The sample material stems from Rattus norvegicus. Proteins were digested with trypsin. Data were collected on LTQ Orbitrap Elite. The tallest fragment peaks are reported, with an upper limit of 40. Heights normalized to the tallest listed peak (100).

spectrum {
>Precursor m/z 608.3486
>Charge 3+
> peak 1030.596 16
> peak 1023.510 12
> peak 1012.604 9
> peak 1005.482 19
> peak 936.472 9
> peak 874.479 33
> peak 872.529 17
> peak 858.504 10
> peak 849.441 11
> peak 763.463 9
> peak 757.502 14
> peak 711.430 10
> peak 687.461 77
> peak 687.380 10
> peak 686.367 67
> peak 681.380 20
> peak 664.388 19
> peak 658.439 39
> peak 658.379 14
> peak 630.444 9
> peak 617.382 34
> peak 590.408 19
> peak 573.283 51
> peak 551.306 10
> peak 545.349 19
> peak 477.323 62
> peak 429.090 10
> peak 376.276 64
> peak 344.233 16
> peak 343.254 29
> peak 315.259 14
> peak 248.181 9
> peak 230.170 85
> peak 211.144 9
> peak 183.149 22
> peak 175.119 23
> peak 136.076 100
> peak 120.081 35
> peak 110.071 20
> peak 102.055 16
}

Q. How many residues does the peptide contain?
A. Residue count: 13.

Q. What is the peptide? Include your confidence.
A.
- [TMT6plex]-GDGNLYSSLPLTK[TMT6plex] (0.99)

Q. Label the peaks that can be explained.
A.
136.076 imm Y
183.149 int. LP-CO
211.144 int. LP
230.170 tag ion
344.233 y4(2+)
376.276 y1
477.323 y2
573.283 b4
590.408 y3
686.367 b5
687.461 y4
1005.482 b8-H2O

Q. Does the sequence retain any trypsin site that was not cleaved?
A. None were missed.